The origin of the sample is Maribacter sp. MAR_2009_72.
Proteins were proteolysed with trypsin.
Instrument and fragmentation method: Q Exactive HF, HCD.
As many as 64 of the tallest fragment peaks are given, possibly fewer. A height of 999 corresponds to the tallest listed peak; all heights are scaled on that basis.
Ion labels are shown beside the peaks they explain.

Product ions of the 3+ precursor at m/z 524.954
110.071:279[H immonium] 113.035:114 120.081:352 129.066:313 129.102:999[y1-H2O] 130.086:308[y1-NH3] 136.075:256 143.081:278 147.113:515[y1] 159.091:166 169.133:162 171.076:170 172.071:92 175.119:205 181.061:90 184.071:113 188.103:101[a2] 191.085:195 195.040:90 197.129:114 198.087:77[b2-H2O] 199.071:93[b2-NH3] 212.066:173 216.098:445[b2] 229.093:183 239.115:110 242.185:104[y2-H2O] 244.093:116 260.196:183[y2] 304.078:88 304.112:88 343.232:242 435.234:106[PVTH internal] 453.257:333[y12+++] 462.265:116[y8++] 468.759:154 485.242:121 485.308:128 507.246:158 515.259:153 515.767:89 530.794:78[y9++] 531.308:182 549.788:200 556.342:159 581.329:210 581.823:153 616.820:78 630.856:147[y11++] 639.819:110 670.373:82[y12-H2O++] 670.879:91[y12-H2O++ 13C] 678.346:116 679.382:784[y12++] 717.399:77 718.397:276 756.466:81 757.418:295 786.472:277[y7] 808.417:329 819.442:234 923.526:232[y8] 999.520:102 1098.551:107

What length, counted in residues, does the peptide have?
Length: 14 residues.

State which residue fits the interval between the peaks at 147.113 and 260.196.
A residue mass of 113.084, that of leucine or isoleucine (L/I), matches the observed gap of 113.083.

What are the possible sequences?
1) TNPVTHHGVELQLK [very strong]